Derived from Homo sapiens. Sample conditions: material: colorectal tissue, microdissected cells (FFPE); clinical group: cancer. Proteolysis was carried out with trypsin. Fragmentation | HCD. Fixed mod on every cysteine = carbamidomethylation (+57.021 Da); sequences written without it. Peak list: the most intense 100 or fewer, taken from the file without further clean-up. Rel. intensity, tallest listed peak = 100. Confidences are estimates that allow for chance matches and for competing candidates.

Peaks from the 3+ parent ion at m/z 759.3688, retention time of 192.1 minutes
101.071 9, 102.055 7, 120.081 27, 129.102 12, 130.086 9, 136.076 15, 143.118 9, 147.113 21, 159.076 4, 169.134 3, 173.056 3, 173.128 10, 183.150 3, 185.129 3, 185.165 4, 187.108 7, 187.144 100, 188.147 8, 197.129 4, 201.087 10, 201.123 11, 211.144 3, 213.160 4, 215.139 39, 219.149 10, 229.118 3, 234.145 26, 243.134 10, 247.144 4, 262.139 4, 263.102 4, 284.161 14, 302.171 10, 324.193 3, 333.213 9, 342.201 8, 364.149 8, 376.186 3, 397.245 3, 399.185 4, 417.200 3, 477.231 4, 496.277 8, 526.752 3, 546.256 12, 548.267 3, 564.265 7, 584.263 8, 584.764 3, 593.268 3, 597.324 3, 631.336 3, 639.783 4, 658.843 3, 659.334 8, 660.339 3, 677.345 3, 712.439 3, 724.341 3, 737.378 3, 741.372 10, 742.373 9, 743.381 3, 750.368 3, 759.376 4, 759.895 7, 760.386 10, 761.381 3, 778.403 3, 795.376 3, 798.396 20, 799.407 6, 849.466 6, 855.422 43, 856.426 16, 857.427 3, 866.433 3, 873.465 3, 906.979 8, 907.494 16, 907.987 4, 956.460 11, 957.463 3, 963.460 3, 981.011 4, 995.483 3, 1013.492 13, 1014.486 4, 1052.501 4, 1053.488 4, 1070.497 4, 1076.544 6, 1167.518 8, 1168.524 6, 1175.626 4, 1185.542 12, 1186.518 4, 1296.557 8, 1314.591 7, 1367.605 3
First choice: TISLTDFLAEDGGTGGGSTYVSK
Chance of being right: 99%
PTMs: none
Mass error: -0.4 ppm
Intensity explained: 73%
Bond coverage: 17 of 22
Taxon: Homo sapiens
Neutral mass: 2275.085 Da
Stretches of unproven order: T1-I2, L4-D6, L8-A9, G17-S18
Marked peaks: [(102.06, "imm. E"), (120.08, "imm. F"), (129.10, "y1-H2O"), (130.09, "y1-NH3"), (136.08, "imm. Y"), (147.11, "y1"), (159.08, "int. GT"), (173.06, "int. DG"), (173.13, "int. IS-CO"), (185.13, "int. LA"), (187.11, "int. VS"), (187.14, "a2"), (188.15, "a2 iso1"), (197.13, "b2-H2O"), (201.09, "int. AE"), (201.12, "int. IS"), (215.14, "b2"), (234.15, "y2"), (263.10, "int. DF"), (284.16, "b3-H2O"), (302.17, "b3"), (333.21, "y3"), (364.15, "int. TDF"), (376.19, "int. DFL"), (397.25, "b4-H2O"), (417.20, "int. SLTD"), (477.23, "int. LTDF"), (496.28, "y4"), (526.75, "y12-H2O²⁺"), (584.26, "y13-H2O²⁺"), (584.76, "y13-H2O²⁺ iso1"), (593.27, "y13²⁺"), (597.32, "y5"), (631.34, "b6"), (724.34, "y7-NH3"), (741.37, "y7"), (742.37, "y7 iso1"), (743.38, "y7 iso2"), (778.40, "b7"), (798.40, "y8"), (855.42, "y9"), (856.43, "y9 iso1"), (857.43, "y9 iso2"), (873.47, "b8-H2O"), (956.46, "y10"), (957.46, "y10 iso1"), (995.48, "y11-H2O"), (1013.49, "y11"), (1052.50, "y12-H2O"), (1053.49, "y12-NH3"), (1070.50, "y12"), (1167.52, "y13-H2O"), (1168.52, "y13-H2O iso1"), (1185.54, "y13"), (1296.56, "y14-H2O"), (1314.59, "y14"), (1367.61, "y15-H2O")]